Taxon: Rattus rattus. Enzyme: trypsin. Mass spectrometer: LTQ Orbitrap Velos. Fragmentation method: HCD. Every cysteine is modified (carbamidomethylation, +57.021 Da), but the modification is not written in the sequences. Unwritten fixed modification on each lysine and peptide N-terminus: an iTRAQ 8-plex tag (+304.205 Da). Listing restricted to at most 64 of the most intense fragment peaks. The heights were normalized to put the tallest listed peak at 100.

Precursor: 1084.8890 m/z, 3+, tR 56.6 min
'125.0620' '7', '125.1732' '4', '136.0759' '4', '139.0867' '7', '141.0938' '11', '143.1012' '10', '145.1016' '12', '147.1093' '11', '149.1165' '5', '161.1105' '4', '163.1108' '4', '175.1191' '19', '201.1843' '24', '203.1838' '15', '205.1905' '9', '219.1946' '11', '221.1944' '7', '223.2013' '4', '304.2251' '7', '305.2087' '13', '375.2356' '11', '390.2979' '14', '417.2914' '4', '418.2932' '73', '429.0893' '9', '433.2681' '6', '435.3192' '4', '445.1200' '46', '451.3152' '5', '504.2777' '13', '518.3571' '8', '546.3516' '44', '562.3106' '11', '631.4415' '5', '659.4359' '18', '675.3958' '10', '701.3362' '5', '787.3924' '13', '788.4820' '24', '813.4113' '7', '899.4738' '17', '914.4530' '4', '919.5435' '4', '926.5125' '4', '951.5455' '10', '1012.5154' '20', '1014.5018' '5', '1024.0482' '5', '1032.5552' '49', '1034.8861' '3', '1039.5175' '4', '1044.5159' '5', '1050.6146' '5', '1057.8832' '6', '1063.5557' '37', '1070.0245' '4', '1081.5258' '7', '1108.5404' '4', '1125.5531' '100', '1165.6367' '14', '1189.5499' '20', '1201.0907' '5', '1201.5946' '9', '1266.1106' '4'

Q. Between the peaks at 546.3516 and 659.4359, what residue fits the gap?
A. Gap of 113.0843 observed, consistent with residue mass 113.0841 for leucine or isoleucine (L/I).

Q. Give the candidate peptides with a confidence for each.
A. LQLEYVDVVFANRPDPNTPM[+15.9949]EETVR, probability 0.99

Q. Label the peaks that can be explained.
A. 136.0759 -> immonium Y, 175.1191 -> y1, 305.2087 -> intact tag, 375.2356 -> y3, 390.2979 -> a1, 418.2932 -> b1, 504.2777 -> y4, 518.3571 -> a2, 546.3516 -> b2, 631.4415 -> a3, 659.4359 -> b3, 788.4820 -> b4, 813.4113 -> y7-CH4SO, 914.4530 -> y8-CH4SO, 926.5125 -> b13(2+), 951.5455 -> b5, 1012.5154 -> y18-CH4SO(2+), 1024.0482 -> b15-NH3(2+), 1032.5552 -> b15(2+), 1044.5159 -> y18(2+), 1050.6146 -> b6, 1063.5557 -> precursor-CH4SO(3+), 1125.5531 -> y10-CH4SO, 1165.6367 -> b7, 1189.5499 -> y10

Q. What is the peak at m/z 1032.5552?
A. m/z 1032.5552 is due to b15(2+), that is, the first 15 residues (LQLEYVDVVFANRPD), charge 2+.

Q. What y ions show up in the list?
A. y1, y3, y4, y10 and y18.

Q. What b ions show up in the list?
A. b1, b2, b3, b4, b5, b6, b7, b13 and b15.

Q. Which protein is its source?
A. Voltage-gated potassium channel subunit beta-2 (Kcnab2, P62483, Rattus norvegicus), residues 147 to 171.